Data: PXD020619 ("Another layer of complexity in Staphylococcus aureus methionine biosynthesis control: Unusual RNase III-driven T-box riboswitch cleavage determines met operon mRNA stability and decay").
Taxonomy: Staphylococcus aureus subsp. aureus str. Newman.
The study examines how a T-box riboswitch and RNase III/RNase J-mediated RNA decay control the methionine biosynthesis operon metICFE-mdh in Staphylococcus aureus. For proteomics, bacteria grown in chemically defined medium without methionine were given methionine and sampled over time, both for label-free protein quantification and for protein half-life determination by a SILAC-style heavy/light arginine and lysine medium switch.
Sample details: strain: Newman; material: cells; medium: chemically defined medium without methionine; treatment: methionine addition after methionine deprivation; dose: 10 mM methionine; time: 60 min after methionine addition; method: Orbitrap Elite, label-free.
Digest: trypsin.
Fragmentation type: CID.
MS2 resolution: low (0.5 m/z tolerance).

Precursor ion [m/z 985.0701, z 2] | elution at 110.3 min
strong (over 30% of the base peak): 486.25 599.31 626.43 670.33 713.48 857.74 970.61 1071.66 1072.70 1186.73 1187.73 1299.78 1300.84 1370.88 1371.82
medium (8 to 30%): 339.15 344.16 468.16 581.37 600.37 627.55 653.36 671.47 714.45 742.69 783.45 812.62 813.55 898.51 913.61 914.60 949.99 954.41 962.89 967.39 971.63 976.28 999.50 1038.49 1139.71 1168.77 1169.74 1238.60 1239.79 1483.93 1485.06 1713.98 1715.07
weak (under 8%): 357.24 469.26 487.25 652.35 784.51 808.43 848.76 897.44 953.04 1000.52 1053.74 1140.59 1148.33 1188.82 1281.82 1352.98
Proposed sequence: [+57.0215]-VVTELALDTGTVSPLLKR (prob. 0.65)
Peak identities: 339.15 b3-H2O; 357.24 b3; 468.16 b4-H2O; 486.25 b4; 487.25 b4 iso1; 581.37 b5-H2O; 599.31 b5; 600.37 b5 iso1; 626.43 y5; 627.55 y5 iso1; 652.35 b6-H2O; 653.36 b6-NH3; 670.33 b6; 671.47 b6 iso1; 713.48 y6; 714.45 y6 iso1; 742.69 y14(2+); 783.45 b7; 784.51 b7 iso1; 812.62 y7; 813.55 y7 iso1; 857.74 y16(2+); 898.51 b8; 913.61 y8; 914.60 y8 iso1; 970.61 y9; 971.63 y9 iso1; 976.28 precursor-H2O(2+); 999.50 b9; 1000.52 b9 iso1; 1038.49 b10-H2O; 1053.74 y10-H2O; 1071.66 y10; 1072.70 y10 iso1; 1168.77 y11-H2O; 1186.73 y11; 1187.73 y11 iso1; 1238.60 b12-H2O; 1239.79 b12-H2O iso1; 1281.82 y12-H2O; 1299.78 y12; 1300.84 y12 iso1; 1352.98 y13-H2O; 1370.88 y13; 1371.82 y13 iso1; 1483.93 y14; 1485.06 y14 iso1; 1713.98 y16; 1715.07 y16 iso1